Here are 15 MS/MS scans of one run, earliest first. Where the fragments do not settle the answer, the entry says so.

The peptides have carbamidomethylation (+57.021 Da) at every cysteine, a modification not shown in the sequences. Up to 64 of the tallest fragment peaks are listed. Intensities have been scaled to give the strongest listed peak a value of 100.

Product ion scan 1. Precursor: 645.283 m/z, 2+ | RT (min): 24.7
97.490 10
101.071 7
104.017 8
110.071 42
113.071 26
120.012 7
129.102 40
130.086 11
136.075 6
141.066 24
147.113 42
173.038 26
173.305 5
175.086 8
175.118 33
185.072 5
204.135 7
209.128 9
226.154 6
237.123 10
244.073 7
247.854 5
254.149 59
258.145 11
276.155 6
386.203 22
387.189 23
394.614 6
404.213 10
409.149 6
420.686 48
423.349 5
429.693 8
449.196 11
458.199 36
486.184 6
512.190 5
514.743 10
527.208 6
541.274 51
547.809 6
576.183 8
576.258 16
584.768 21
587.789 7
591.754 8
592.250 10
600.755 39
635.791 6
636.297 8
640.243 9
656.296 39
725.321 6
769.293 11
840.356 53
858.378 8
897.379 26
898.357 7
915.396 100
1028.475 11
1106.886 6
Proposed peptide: no reliable match

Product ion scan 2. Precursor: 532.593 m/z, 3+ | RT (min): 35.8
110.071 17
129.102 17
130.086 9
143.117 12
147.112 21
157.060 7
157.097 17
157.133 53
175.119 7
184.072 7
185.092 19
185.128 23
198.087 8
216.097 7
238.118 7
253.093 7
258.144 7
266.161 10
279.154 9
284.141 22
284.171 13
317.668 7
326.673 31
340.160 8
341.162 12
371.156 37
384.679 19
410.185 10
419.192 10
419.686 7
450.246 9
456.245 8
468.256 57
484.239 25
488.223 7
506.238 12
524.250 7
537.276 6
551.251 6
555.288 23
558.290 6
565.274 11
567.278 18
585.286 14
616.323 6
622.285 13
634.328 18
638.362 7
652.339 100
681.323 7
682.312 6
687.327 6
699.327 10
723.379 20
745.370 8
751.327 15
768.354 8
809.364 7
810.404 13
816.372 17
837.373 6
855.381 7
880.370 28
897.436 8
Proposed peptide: no peptide assigned

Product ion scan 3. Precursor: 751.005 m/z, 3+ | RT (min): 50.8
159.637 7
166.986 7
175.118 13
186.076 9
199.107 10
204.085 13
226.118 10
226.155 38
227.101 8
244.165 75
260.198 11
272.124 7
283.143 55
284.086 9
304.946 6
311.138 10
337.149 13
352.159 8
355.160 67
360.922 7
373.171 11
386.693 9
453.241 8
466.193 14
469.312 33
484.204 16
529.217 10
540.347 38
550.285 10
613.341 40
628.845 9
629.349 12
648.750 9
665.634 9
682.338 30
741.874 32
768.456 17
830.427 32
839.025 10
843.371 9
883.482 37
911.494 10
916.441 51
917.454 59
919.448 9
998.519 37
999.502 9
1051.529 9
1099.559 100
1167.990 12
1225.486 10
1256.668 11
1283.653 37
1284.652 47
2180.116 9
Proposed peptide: no confident match

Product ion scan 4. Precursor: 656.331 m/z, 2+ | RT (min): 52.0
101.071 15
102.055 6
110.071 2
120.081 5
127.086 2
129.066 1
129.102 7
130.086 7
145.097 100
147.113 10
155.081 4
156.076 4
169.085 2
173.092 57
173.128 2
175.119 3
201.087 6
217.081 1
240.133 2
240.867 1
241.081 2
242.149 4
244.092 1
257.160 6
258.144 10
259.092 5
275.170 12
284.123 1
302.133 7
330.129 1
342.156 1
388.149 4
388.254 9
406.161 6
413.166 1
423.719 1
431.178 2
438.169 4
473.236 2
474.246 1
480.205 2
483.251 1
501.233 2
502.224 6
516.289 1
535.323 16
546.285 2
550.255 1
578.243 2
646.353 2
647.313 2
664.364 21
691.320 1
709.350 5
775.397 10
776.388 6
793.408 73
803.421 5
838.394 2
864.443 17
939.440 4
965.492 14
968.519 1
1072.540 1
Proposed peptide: no peptide assigned

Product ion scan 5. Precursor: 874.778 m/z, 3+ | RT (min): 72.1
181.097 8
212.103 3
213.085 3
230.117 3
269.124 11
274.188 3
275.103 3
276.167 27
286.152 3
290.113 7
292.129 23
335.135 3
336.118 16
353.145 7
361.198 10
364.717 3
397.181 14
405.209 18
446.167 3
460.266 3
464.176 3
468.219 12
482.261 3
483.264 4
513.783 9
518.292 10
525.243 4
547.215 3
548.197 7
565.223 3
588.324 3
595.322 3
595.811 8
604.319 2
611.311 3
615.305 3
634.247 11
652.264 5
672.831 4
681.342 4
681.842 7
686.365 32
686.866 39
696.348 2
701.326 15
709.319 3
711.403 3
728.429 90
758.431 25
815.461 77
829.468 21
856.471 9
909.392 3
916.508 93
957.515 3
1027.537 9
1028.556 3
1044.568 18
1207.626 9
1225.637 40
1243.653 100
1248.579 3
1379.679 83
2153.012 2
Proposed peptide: not identified

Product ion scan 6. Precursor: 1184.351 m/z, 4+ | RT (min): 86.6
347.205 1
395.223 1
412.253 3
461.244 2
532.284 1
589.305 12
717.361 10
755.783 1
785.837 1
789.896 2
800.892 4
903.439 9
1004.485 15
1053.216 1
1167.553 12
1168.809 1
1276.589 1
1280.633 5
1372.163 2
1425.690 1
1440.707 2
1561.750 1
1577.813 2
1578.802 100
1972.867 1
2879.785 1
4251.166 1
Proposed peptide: TM(ox)LLNDPTSYSIELFMIHIYATVSPFVFMSNEKHIVNFLR
How sure: very low, 30%
Competing matches: TMLLNDPTSYSIELFMIHIYATVSPFVFM(ox)SNEKHIVNFLR - very low, 20%; TMLLNDPTSYSIELFM(ox)IHIYATVSPFVFMSNEKHIVNFLR - very low, 10%; SPIDEKNNGM(ox)HLGPVSLAVYVVSSPALPTAPSAANHKPKCWSYK - very low, 10%; another sequence or form - very low, 30%
Peak identities (top candidate): {"1578.802": "prec 3+", "589.305": "b5", "532.284": "y4-NH3"}

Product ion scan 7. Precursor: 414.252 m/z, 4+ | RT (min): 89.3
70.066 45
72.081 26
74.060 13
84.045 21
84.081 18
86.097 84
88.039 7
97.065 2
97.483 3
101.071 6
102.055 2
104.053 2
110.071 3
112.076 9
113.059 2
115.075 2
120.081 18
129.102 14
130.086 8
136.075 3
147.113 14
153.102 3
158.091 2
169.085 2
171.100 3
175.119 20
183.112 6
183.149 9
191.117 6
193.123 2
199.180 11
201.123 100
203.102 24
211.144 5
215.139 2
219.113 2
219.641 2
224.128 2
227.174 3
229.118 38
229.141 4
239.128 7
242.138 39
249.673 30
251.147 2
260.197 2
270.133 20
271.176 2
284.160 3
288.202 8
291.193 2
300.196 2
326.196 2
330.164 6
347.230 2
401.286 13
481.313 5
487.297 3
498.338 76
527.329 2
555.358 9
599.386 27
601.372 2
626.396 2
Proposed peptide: unknown

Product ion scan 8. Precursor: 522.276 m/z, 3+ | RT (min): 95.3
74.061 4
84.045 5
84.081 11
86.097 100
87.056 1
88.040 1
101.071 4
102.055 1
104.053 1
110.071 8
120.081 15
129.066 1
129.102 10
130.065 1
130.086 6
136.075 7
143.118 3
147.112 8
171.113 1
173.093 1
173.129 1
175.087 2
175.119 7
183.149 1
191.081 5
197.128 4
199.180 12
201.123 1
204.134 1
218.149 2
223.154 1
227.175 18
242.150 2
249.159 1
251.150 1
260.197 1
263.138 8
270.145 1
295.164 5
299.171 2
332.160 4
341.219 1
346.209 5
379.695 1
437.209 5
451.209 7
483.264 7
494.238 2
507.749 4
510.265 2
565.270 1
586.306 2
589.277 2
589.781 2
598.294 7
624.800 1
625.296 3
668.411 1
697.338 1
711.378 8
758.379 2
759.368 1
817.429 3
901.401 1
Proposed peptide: unidentified

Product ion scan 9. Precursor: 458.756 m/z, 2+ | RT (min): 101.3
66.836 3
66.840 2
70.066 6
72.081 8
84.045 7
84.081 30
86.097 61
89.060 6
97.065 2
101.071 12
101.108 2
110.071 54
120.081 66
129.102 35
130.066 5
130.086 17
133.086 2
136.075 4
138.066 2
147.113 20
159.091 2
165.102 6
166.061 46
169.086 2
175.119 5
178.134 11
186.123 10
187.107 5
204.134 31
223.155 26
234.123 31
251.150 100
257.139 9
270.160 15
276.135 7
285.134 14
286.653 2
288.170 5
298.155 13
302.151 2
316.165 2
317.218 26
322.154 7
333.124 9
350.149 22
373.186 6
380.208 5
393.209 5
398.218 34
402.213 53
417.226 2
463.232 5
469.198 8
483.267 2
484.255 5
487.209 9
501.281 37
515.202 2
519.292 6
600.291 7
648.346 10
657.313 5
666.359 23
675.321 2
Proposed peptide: not identified

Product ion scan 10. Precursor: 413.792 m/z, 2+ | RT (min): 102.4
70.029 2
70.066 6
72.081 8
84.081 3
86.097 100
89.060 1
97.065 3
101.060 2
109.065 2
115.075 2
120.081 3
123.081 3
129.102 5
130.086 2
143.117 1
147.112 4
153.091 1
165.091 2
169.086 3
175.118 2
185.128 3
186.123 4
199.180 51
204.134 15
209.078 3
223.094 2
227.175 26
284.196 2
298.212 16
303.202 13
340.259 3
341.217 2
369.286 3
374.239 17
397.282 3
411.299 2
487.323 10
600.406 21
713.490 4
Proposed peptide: LLLIAVGK
How sure: very high, 98%
Peak identities: {"86.097": "immonium L/I", "199.180": "a2", "227.175": "b2", "600.406": "y6", "374.239": "y4", "298.212": "LIA internal", "204.134": "y2", "303.202": "y3", "487.323": "y5", "72.081": "immonium V", "129.102": "y1-H2O", "713.490": "y7", "147.112": "y1", "186.123": "y2-H2O", "397.282": "LIAV internal", "340.259": "b3", "84.081": "immonium K-NH3", "185.128": "IA internal", "284.196": "IAV internal", "341.217": "IAVG internal", "130.086": "y1-NH3"}

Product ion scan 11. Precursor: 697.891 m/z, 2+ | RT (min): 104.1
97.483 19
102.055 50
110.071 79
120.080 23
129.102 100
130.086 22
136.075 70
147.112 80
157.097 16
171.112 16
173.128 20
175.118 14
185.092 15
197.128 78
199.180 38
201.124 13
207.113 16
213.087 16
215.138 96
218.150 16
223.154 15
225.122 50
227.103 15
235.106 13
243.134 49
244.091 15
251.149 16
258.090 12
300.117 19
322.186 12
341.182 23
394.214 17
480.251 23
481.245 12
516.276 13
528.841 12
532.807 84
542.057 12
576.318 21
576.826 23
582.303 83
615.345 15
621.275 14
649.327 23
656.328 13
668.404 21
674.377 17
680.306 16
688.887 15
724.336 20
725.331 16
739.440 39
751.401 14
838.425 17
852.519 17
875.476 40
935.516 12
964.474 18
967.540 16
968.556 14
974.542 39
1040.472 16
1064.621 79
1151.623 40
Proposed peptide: unknown

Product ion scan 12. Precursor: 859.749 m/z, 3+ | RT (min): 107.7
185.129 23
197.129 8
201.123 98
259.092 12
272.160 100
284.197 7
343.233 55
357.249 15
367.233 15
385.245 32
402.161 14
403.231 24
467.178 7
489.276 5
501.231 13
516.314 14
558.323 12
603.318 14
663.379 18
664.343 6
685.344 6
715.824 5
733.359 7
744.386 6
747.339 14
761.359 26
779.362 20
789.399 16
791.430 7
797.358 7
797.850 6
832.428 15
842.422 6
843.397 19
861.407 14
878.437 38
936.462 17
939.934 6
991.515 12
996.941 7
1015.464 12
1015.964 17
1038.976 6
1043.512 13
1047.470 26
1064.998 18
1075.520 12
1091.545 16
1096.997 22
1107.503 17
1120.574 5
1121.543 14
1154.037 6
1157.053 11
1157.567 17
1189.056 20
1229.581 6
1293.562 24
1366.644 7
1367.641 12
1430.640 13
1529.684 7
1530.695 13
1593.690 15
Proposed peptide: no peptide assigned

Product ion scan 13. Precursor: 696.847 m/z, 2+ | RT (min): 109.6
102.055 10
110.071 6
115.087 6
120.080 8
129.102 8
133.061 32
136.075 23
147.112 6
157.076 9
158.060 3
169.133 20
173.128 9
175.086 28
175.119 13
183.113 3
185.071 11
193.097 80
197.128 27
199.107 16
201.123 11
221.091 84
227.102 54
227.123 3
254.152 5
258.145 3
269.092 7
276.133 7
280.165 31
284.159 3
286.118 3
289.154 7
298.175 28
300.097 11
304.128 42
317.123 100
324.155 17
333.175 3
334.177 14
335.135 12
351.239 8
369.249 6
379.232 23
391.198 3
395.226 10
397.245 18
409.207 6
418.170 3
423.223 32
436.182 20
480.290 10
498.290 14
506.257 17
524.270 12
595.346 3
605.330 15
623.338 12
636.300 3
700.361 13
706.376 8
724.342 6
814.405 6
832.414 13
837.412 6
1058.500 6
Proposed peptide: none found

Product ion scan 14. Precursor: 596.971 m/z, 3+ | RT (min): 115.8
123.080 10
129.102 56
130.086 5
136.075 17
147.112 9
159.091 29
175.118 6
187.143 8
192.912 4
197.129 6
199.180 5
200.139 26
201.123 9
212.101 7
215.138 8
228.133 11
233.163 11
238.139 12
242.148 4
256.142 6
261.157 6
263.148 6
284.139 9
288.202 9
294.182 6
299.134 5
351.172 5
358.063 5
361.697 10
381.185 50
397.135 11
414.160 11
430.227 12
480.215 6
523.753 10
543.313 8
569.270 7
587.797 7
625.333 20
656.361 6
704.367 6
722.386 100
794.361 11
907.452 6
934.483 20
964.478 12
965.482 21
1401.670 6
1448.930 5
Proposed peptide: no confident match

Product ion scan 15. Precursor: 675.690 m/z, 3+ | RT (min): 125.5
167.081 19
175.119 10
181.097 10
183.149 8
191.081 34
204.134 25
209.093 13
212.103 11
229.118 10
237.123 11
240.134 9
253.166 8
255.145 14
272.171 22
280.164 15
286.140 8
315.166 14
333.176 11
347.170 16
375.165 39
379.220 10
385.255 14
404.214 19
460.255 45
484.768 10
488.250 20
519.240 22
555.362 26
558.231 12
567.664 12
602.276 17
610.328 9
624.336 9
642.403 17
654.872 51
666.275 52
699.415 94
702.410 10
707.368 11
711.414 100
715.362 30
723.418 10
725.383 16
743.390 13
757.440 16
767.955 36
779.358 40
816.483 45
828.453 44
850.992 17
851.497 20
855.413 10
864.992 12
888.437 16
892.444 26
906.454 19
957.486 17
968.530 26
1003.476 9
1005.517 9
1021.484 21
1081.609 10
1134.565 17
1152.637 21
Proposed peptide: no confident match
Seems to contain ions of: EKVGEVTYVELLM(ox)DAEGK, 3+, precursor 676.01. Ions: y2 204.134, y3 333.176, y4 404.214, y5 519.240, y6 666.275, b7 743.390, y7 779.358, y8 892.444, b8 906.454, y9 1021.484, b10 1134.565

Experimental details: Organism(s): Mus musculus. The study asks how Anks3 mediates cilia-dependent polycystin signaling in the kidney. Anks3 was immunoprecipitated from primary kidney cell cultures of an inducible Pkd1 conditional mouse line, with (Pkd1 knockout) or without (wild type) in vitro doxycycline induction, three mice each. The Anks3 interactors and phosphorylation changes were compared by label-free proteomics. Recorded for this sample: strain: Pkd1 flox/flox; Pax8rtTA; TetOCre; material: primary kidney cell culture; extract: anti-Anks3 immunoprecipitate, 75 kDa gel band. Protease for the digest: trypsin. Spectra from Q Exactive Plus.